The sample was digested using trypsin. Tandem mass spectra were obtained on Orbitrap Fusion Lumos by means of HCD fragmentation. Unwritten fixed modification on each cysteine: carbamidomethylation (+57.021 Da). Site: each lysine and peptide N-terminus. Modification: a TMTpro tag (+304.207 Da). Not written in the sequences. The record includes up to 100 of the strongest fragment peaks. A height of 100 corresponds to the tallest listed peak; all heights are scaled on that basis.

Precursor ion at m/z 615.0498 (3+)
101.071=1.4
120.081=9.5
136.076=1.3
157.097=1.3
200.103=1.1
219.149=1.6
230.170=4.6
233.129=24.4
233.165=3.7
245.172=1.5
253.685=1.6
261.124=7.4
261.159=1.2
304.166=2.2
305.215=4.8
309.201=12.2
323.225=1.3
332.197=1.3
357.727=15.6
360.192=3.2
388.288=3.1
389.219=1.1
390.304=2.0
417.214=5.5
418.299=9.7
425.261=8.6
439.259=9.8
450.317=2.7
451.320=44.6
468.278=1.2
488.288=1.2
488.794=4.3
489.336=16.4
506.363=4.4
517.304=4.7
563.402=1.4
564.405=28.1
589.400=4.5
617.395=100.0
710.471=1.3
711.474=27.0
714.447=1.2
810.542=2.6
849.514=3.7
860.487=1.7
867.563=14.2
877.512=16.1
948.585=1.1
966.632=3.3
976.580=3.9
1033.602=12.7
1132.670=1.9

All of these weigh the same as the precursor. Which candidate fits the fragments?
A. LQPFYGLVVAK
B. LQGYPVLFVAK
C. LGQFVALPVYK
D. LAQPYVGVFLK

Choice D, LAQPYVGVFLK.

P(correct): 99%
Fragment annotation: 451.320 = y1+, 564.405 = y2+, 711.474 = y3+, 810.542 = y4+, 867.563 = y5+, 966.632 = y6+, 418.299 = b1+, 489.336 = b2+, 617.395 = b3+, 714.447 = b4+, 877.512 = b5+, 976.580 = b6+, 1033.602 = b7+, 1132.670 = b8+, 860.487 = b5-NH3+, 390.304 = a1+, 589.400 = a3+, 849.514 = a5+, 948.585 = a6+, 157.097 = internal VG, 200.103 = internal AQ, 233.129 = internal PY-CO, 233.165 = internal FL-CO, 261.124 = internal PY, 261.159 = internal FL, 304.166 = internal GVF, 360.192 = internal PYV, 417.214 = internal PYVG, 101.071 = Imm-Q, 120.081 = Imm-F, 136.076 = Imm-Y, 305.215 = tag ion